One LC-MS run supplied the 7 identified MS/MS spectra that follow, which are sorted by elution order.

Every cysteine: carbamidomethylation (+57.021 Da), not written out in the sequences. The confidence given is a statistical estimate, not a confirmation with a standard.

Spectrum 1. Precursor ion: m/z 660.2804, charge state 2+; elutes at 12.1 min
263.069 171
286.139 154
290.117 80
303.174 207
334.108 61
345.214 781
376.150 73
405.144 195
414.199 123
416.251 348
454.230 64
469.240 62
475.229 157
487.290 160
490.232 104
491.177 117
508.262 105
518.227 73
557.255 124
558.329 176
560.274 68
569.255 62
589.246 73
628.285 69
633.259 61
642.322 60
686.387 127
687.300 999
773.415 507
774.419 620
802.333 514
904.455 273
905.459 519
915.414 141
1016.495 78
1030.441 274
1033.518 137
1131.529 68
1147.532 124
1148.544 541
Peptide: AAM(+15.99)DLDPDGDGAR
Probability correct: 99%
Elemental formula: C51H82N16O23S
Monoisotopic mass: 1318.5459 Da
Error: +0.2 ppm
Neutral mass: 1318.546 Da
Marked peaks: y3 at 303.174; y5 at 475.229; y7 at 687.300; y8 at 802.333; y9 at 915.414; y10 at 1030.441; y11^2 at 589.246; b3 at 290.117; b4 at 405.144; b5 at 518.227; b6 at 633.259; b5-CH4SO at 454.230; b6-CH4SO at 569.255; a5 at 490.232; precursor-CH4SO^2 at 628.285; int. AM(+15.99)D at 334.108
Probably co-isolated: AVDQMSQAAAPTK (2+, m/z 659.33): b3 at 286.139; y3 at 345.214; b4 at 414.199; y4 at 416.251; y5 at 487.290; y6 at 558.329; y7 at 686.387; y8 at 773.415; y9 at 904.455

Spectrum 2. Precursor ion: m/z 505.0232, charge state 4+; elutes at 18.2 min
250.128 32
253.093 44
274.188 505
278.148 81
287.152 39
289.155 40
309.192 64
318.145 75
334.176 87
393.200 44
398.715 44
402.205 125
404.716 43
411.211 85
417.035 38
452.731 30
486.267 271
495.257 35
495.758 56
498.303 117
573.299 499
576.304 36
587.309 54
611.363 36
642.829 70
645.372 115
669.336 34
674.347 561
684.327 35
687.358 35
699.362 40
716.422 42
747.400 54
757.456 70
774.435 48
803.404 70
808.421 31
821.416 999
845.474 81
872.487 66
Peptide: LREVFAQDNVAVVKDGEK
Probability correct: 90%
Elemental formula: C88H145N25O29
Monoisotopic mass: 2016.0640 Da
Error: -0.2 ppm
Neutral mass: 2016.064 Da
Marked peaks: y5 at 576.304; y7 at 774.435; y8 at 845.474; y11^2 at 587.309; b4 at 498.303; b5 at 645.372; y12-NH3^2 at 642.829
Probably co-isolated: SVFTSPDVR (2+, m/z 504.26): y2 at 274.188; b3 at 334.176; y4 at 486.267; y5 at 573.299; y6 at 674.347; y7 at 821.416

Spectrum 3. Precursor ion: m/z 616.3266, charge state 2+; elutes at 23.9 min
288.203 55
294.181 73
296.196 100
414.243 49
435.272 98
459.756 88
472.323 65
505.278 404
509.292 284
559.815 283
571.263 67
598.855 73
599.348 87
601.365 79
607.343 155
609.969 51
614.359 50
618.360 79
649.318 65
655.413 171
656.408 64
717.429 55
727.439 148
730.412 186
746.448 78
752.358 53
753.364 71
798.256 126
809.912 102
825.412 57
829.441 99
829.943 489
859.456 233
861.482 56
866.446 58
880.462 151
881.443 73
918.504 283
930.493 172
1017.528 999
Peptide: TLSAEEEALLR
Probability correct: 90%
Elemental formula: C52H90N14O20
Monoisotopic mass: 1230.6456 Da
Error: -5.6 ppm
Neutral mass: 1230.639 Da
Marked peaks: y2 at 288.203; y4 at 472.323; y5 at 601.365; y6 at 730.412; y7 at 859.456; y8 at 930.493; y9 at 1017.528
Probably co-isolated: LTVGDKIPNFK (2+, m/z 616.36): y2 at 294.181; y4 at 505.278; y5 at 618.360; b7 at 727.439; y7 at 861.482; y8 at 918.504

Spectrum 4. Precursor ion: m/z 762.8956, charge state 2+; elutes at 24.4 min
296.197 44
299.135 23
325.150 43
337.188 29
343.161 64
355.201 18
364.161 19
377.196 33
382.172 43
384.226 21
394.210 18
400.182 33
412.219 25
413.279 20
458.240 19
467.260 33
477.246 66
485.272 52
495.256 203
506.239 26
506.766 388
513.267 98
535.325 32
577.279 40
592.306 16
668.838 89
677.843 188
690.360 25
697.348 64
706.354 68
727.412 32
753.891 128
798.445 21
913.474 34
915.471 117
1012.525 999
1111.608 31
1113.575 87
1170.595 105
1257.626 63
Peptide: LGPSGTPPQLAEAMR
Probability correct: 99%
Elemental formula: C65H109N19O21S
Monoisotopic mass: 1523.7766 Da
Error: +0.0 ppm
Neutral mass: 1523.777 Da
Marked peaks: y3 at 377.196; y4 at 506.239; y5 at 577.279; y6 at 690.360; y8 at 915.471; y8^2 at 458.240; y9 at 1012.525; y9^2 at 506.766; y10 at 1113.575; y11 at 1170.595; y12 at 1257.626; y13^2 at 677.843; y14^2 at 706.354; b4 at 355.201; b5 at 412.219; b6 at 513.267; y13-H2O^2 at 668.838; y14-H2O^2 at 697.348; b4-H2O at 337.188; b5-H2O at 394.210; b6-H2O at 495.256; b7-H2O at 592.306; a5 at 384.226; a6 at 485.272; precursor-H2O^2 at 753.891; int. GPSG at 299.135; int. PSGT at 343.161
Probably co-isolated: LTVVVVDAPANAQVK (2+, m/z 762.44): b4 at 413.279; y7 at 727.412; y8 at 798.445; y9 at 913.474; y11 at 1111.608

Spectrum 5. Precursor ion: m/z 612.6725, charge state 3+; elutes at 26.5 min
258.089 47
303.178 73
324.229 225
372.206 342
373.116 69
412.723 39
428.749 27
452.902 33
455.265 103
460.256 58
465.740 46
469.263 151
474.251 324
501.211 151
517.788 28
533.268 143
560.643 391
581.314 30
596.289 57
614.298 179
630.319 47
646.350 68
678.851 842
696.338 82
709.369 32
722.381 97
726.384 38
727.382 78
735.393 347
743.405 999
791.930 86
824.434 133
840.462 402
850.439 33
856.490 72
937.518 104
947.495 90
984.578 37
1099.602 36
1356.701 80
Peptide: GVPLLPCDKIPITEQR
Probability correct: 99%
Elemental formula: C81H138N22O24S
Monoisotopic mass: 1834.9975 Da
Error: -1.0 ppm
Neutral mass: 1834.996 Da
Marked peaks: y2 at 303.178; y4 at 533.268; y5 at 646.350; y6 at 743.405; y6^2 at 372.206; y7 at 856.490; y7^2 at 428.749; y8 at 984.578; y9 at 1099.602; y10^2 at 630.319; y11 at 1356.701; y11^2 at 678.851; y12^2 at 735.393; y13^2 at 791.930; y14^2 at 840.462; y14^3 at 560.643; y6-NH3 at 726.384; int. PC at 258.089; int. PLL at 324.229; int. PCD at 373.116; int. PCDK at 501.211; int. PLLPC at 581.314; int. PCDKI at 614.298; int. PLLPCD at 696.338

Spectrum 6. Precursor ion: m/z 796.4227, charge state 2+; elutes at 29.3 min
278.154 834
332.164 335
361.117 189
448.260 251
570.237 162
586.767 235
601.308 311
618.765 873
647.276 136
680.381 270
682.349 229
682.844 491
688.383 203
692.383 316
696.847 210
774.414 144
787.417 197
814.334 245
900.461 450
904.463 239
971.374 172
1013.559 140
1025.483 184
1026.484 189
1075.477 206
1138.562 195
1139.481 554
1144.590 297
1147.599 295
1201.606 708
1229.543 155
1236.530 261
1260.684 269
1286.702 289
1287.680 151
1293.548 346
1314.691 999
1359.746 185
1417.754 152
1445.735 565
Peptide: TMVISRPDLMGLMK
Probability correct: 99%
Elemental formula: C68H122N18O19S3
Monoisotopic mass: 1590.8296 Da
Error: +0.8 ppm
Neutral mass: 1590.831 Da
Marked peaks: y2 at 278.154; y4 at 448.260; y6 at 692.383; y8 at 904.463; y10 at 1147.599; y11 at 1260.684; y12 at 1359.746; y12^2 at 680.381; b3 at 332.164; b6 at 688.383; b8 at 900.461; b10 at 1144.590; b11 at 1201.606; b11^2 at 601.308; b12 at 1314.691; b13 at 1445.735; a12 at 1286.702; precursor-H2O^2 at 787.417

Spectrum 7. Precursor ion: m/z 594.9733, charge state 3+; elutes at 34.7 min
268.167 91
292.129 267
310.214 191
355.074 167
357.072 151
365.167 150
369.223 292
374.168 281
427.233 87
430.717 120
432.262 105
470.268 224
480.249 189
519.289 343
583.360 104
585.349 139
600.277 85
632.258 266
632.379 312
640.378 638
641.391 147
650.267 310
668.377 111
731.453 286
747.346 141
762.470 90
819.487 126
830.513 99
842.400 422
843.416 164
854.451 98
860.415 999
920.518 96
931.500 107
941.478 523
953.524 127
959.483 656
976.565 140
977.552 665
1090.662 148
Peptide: AAQAEEMLDALGLTPPR
Probability correct: 90%
Elemental formula: C76H127N21O26S
Monoisotopic mass: 1781.8982 Da
Error: -0.1 ppm
Neutral mass: 1781.898 Da
Marked peaks: y3 at 369.223; y4 at 470.268; y5 at 583.360; y6 at 640.378

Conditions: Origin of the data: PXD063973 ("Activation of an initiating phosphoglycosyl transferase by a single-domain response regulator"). Taxon: Myxococcus xanthus DK 1622. Cells grown exponentially in 1% CTT broth; whole-cell SLS lysis, trypsin digest and DIA, or biotin labelling, streptavidin pull-down and on-bead digest with DDA; nanoLC C18, Orbitrap Exploris 480, HCD. Sample details: strain: DK1622 background; material: cells. The protease used was trypsin. Spectra were acquired by HCD fragmentation; the instrument was Orbitrap Exploris 480.